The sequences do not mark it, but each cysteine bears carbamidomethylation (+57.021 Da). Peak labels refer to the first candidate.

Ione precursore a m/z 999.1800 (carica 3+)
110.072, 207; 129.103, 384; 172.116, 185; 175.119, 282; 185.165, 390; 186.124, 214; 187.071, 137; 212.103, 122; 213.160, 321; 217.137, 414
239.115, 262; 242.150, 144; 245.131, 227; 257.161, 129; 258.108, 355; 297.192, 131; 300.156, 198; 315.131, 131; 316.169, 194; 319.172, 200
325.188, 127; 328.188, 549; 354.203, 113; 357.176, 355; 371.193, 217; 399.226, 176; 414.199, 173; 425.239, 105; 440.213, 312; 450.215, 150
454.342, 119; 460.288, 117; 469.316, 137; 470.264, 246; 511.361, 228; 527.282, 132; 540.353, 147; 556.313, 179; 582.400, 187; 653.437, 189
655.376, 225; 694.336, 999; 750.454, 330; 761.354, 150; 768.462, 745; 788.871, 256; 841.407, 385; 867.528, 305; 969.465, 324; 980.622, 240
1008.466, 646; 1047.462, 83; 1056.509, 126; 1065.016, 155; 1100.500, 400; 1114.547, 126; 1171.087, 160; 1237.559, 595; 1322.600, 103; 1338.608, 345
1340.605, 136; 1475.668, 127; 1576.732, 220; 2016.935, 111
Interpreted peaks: y1 +R 175.12, y3 +GS 319.17, y4 +M 450.22, y6 +PF 694.34, y7 +F 841.41, y8 +Q 969.47, y9 +M 1100.50, y10 +H 1237.56, y11 +T 1338.61, y12 +H 1475.67, y13 +T 1576.73, y13 2+ 788.87, y18 2+ 1008.47, y19 2+ +L 1065.02, y20 2+ +V 1114.55, y21 2+ +L 1171.09, b2 +VL 213.16, b3 +D 328.19, b4 +A 399.23, b5 +A 470.26, b6 +G 527.28, b7 +K 655.38, b8 +L 768.46, b9 +V 867.53, b10 +L 980.62, y19-NH3 2+ 1056.51, b8-H2O 750.45, a2 185.17, int. GK 186.12, int. DA 187.07, int. PGG 212.10, int. TH 239.12, int. FP 245.13, int. AGK 257.16, int. DAA 258.11, int. LDA 300.16, int. DAAG 315.13, int. LPGG 325.19, int. LDAA 371.19, int. PGGID 440.21, int. KLVL 454.34, H immonium 110.07
Best match: VLDAAGKLVLPGGIDTHTHMQFPFMGSR
How sure: 99%
Formula: C134H211N37O37S2 | Calculated monoisotopic mass: 2994.5208 Da | Intensity explained: 75% | Measured neutral mass: 2994.518 Da | Stretches of unproven order: V1-L2, P11-D15, P23-F24, G26-S27

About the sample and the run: Source organism: Homo sapiens. Digestion: trypsin. Fragmentation was carried out by HCD.